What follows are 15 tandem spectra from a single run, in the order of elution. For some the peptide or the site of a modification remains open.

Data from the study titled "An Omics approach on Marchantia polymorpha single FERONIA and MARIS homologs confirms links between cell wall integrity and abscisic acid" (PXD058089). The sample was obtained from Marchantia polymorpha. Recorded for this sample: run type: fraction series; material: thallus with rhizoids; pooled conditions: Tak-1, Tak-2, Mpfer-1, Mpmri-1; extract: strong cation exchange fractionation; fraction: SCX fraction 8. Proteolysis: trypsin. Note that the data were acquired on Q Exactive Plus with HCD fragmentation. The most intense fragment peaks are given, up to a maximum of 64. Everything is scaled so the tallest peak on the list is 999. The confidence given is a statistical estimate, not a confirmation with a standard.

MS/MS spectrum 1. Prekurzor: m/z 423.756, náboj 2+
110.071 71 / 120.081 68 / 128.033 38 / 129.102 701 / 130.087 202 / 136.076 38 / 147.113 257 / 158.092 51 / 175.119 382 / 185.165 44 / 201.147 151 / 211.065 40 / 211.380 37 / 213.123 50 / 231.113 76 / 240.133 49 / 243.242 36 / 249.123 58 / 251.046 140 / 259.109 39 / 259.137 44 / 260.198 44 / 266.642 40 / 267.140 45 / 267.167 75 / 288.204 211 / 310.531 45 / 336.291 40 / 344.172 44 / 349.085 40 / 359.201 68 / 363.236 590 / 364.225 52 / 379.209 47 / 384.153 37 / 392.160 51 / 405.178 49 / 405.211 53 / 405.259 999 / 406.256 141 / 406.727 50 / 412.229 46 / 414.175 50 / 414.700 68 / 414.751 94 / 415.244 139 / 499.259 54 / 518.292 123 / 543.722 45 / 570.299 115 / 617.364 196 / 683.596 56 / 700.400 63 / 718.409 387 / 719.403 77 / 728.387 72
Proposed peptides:
  KTVNGSLK: probable, 90%
Elemental formula: C36H67N11O12
Intensity explained: 33%
Bond coverage: 5 of 7
Annotated peaks:
- y_1-H2O, 129.102
- y_1-NH3, 130.087
- y_1, 147.113
- b_2-NH3, 213.123
- y_2, 260.198
- p-H2O++, 414.751
- p-NH3++, 415.244
- y_5, 518.292
- y_6, 617.364
- b_7, 700.400
- y_7, 718.409

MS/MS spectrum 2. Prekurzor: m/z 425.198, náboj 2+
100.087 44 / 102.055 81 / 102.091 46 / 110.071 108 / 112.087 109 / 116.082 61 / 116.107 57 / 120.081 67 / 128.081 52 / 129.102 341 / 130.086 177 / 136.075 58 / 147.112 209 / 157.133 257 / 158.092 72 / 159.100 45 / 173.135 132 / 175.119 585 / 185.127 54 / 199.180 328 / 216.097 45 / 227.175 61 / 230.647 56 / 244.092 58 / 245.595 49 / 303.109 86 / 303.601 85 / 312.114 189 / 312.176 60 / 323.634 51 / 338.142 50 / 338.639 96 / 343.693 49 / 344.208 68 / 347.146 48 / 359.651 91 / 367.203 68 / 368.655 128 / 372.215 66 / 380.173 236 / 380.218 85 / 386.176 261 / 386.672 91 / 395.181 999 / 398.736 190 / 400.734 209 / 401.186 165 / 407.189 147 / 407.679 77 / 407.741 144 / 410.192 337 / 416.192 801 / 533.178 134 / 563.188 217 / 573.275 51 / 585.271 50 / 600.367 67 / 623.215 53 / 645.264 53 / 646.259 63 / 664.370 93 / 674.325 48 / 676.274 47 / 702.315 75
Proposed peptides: no peptide assigned

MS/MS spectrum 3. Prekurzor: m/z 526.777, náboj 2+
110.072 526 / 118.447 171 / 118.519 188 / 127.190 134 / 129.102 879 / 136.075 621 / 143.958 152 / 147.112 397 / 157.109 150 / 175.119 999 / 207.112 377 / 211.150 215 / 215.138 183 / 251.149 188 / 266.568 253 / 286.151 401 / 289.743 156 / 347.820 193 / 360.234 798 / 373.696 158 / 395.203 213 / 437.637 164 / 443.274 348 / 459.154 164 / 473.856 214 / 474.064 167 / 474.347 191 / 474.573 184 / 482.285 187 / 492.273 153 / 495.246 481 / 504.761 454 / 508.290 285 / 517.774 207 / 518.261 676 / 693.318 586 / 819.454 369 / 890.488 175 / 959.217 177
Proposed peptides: no confident match

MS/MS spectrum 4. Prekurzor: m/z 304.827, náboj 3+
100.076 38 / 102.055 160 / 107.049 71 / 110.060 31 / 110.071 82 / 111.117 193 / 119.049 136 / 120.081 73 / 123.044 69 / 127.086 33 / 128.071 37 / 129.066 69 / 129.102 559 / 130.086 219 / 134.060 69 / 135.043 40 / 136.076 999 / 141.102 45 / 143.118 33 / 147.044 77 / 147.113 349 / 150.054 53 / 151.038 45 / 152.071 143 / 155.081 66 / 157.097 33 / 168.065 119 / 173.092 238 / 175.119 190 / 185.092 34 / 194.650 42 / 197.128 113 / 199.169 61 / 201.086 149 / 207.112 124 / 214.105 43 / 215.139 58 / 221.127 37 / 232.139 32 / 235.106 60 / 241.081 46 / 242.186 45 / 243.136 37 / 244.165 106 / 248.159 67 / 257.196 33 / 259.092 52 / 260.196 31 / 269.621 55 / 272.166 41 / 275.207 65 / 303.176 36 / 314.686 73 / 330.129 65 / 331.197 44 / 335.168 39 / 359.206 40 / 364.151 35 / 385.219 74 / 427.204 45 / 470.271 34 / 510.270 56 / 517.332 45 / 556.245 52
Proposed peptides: no confident match

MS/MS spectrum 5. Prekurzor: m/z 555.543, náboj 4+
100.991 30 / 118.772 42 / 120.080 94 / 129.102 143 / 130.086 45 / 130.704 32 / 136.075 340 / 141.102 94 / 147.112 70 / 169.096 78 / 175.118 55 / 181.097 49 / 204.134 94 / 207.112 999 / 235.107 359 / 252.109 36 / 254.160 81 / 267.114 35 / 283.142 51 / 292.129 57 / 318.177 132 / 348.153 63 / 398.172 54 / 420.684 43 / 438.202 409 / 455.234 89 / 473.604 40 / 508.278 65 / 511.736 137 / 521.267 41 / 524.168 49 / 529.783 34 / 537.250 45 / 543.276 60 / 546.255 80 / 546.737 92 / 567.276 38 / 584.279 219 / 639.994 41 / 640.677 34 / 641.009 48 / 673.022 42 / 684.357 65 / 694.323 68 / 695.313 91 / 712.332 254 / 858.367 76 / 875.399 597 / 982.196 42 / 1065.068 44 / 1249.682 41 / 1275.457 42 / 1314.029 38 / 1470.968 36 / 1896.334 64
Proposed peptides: unidentified
Part of the spectrum fits: SFYQEHNGK, 2+, precursor 555.25. Ions: y_1 147.112, y_2 204.134, b_2 235.107, y_3 318.177, b_3 398.172, y_4 455.234, y_5 584.279, y_7 875.399

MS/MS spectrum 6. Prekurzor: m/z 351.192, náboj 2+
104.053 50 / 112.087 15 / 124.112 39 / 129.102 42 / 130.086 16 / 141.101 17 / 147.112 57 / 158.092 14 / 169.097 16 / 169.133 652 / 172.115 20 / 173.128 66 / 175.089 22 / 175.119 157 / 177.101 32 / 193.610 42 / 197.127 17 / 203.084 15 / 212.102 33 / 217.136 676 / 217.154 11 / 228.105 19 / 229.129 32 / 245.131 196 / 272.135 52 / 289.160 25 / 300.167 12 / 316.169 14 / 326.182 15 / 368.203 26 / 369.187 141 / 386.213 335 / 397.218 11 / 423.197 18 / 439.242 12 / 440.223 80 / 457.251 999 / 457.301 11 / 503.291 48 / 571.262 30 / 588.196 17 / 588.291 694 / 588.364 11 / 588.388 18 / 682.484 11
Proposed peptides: unassigned

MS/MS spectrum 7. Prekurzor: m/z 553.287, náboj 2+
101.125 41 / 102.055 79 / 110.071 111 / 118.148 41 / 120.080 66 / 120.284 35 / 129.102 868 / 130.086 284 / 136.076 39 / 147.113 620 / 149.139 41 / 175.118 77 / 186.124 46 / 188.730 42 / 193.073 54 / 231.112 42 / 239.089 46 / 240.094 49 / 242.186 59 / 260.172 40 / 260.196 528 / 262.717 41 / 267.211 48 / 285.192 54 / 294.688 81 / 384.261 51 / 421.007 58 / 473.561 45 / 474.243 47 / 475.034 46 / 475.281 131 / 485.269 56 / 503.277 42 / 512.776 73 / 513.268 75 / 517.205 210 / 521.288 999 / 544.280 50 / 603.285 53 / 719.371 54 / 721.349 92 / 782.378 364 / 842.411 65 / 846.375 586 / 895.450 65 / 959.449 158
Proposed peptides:
  RGLM[+15.9949]EQDLK: likely, 75%
Annotated peaks:
- immonium E, 102.055
- y_1-H2O, 129.102
- y_1-NH3, 130.086
- y_1, 147.113
- y_2-H2O, 242.186
- y_2, 260.196
- b_4, 474.243
- y_4-H2O, 485.269
- y_4, 503.277
- p-H2O++, 544.280
- b_5, 603.285
- b_7, 846.375
- b_8-CH4SO, 895.450
- b_8, 959.449

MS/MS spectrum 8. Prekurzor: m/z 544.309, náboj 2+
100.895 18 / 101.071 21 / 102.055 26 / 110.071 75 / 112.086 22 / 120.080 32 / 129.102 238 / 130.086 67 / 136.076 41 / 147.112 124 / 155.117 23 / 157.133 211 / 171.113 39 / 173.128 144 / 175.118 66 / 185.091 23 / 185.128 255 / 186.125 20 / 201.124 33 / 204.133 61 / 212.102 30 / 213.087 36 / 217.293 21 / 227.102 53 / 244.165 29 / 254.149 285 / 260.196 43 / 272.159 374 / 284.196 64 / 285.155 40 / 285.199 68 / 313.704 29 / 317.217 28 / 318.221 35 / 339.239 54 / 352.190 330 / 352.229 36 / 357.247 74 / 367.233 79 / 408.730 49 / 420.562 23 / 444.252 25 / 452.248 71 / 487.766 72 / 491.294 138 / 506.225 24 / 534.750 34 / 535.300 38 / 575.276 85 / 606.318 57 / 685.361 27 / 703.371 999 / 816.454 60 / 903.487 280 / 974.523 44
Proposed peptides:
  LASGPRPHPR: possible, 60%
  LGTRGVDEIK: unlikely, 10%
Annotated peaks under the best match:
- immonium H, 110.071
- immonium R-NH3, 112.086
- a_2, 157.133
- y_1, 175.118
- b_2, 185.128
- a_3, 244.165
- b_3-H2O, 254.149
- b_3, 272.159
- b_8++, 408.730
- y_8++, 452.248
- y_9++, 487.766
- p-H2O++, 535.300
- y_8, 903.487
- y_9, 974.523

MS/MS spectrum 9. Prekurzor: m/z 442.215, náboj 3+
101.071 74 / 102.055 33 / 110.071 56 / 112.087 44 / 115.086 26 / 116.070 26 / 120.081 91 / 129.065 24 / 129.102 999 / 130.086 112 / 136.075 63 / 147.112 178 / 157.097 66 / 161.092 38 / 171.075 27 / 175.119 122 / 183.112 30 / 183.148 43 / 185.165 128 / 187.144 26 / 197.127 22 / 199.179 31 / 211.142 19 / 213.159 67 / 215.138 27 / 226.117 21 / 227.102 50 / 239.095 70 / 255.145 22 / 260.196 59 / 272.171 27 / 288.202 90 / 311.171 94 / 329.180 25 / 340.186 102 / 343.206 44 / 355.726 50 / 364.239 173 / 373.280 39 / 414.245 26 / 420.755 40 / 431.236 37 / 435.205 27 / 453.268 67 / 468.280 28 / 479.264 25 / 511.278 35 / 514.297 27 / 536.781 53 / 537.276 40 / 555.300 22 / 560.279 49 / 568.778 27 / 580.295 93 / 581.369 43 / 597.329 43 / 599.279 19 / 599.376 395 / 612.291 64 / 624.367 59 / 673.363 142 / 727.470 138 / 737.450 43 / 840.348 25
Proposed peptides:
  TSDRFEM[+15.9949]VAPR: likely, 75%
Annotated peaks:
- immonium E, 102.055
- immonium R-NH3, 112.087
- immonium F, 120.081
- a_2, 161.092
- b_2-H2O, 171.075
- y_1, 175.119
- y_2-NH3, 255.145
- y_2, 272.171
- y_3, 343.206
- y_9-CH4SO++, 536.781
- y_9++, 568.778
- y_10-CH4SO++, 580.295
- y_10++, 612.291

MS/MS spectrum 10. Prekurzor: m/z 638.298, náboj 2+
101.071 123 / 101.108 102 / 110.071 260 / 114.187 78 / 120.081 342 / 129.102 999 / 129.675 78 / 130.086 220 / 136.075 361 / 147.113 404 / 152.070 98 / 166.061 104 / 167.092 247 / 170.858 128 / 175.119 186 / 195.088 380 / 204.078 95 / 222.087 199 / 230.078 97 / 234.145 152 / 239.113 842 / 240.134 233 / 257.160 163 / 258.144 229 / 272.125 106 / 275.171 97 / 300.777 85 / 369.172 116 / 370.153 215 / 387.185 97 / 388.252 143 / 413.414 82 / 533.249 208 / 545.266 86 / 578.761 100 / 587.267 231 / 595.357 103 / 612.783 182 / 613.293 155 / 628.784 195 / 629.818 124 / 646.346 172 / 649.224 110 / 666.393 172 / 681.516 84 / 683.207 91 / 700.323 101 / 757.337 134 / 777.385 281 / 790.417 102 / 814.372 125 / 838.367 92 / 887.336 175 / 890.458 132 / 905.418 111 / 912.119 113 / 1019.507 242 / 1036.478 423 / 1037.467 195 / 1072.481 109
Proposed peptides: no confident match

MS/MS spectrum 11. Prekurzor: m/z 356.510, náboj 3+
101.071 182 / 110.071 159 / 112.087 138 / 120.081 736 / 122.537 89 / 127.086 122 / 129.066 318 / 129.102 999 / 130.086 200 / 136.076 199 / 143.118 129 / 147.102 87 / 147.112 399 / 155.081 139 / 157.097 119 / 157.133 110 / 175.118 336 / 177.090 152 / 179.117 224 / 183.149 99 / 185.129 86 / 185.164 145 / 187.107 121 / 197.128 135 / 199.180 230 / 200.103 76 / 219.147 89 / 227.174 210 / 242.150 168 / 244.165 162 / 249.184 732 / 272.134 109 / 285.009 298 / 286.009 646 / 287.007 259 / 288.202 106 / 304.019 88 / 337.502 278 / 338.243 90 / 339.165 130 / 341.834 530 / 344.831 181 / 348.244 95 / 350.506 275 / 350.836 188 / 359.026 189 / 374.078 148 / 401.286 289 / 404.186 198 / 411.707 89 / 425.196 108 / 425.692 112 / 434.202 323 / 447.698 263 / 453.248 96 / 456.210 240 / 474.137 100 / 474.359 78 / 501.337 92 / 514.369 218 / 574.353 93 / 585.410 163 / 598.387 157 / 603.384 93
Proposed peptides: none found

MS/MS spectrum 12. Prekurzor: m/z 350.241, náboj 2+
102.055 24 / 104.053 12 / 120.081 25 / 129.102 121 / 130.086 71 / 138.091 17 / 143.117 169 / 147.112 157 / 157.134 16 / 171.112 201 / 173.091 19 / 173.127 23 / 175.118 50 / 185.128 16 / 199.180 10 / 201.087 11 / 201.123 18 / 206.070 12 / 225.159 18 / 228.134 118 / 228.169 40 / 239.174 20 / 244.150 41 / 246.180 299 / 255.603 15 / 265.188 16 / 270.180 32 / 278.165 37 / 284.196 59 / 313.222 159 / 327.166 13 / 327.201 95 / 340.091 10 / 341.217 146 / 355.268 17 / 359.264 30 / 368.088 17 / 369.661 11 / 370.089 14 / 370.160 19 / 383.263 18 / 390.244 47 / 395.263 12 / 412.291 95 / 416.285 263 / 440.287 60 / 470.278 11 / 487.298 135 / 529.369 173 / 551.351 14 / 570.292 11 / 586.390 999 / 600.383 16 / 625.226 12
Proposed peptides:
  IGIGIVK: probable, 95%
Elemental formula: C33H62N8O8
Intensity explained: 76%
Bond coverage: 6 of 6
Annotated peaks:
- y_1-H2O, 129.102
- y_1-NH3, 130.086
- a_2, 143.117
- y_1, 147.112
- b_2, 171.112
- internal GIG, 228.134
- y_2-H2O, 228.169
- y_2, 246.180
- y_5++, 265.188
- internal GIV, 270.180
- b_3, 284.196
- a_4, 313.222
- b_4, 341.217
- y_3, 359.264
- internal IGIV, 383.263
- y_4, 416.285
- y_5, 529.369
- y_6, 586.390

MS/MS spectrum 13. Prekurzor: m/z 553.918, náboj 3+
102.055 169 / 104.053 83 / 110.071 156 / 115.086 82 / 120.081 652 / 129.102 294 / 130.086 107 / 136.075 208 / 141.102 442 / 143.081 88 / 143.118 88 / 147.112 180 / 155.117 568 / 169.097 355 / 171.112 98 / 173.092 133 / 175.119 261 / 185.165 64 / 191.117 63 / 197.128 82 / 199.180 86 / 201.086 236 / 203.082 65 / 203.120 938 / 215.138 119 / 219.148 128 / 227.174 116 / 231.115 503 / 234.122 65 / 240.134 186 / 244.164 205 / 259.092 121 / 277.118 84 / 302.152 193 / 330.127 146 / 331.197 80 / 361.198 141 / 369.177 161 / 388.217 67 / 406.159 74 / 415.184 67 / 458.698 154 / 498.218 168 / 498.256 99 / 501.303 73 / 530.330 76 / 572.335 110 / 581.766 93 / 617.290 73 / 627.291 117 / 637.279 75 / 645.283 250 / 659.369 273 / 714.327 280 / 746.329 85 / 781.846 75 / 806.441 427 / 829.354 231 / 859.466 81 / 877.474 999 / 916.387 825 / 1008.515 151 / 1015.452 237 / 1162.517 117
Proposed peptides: unidentified

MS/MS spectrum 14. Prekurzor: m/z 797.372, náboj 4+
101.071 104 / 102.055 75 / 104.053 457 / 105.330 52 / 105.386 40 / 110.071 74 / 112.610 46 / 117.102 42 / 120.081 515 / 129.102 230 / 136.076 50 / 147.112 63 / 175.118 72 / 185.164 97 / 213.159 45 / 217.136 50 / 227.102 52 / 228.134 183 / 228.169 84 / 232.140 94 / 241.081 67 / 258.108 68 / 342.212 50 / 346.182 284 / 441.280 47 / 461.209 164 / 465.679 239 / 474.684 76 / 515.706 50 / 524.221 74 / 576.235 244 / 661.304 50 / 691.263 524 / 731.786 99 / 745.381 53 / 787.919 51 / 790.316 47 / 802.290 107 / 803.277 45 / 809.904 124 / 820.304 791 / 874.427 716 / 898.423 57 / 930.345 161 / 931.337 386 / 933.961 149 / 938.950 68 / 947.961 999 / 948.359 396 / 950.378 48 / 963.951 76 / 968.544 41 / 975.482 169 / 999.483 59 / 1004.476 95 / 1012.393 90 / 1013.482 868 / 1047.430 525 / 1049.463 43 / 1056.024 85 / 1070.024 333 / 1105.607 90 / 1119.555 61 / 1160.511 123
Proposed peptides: unknown

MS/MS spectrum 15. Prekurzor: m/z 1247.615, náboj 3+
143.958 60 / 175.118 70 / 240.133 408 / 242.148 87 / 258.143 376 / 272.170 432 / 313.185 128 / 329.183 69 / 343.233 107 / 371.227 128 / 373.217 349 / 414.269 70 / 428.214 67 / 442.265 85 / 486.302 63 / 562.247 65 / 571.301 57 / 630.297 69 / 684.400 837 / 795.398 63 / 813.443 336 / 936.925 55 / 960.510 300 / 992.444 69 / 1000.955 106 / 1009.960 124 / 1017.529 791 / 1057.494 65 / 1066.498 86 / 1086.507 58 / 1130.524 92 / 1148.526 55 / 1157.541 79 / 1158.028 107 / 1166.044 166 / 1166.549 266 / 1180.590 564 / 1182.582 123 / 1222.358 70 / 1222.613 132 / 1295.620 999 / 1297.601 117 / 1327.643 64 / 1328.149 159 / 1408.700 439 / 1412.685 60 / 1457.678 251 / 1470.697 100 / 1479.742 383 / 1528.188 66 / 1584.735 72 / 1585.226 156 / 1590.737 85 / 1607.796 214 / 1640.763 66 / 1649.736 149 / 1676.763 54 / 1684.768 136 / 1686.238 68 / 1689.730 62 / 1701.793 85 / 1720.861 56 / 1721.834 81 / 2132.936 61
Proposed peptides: no confident match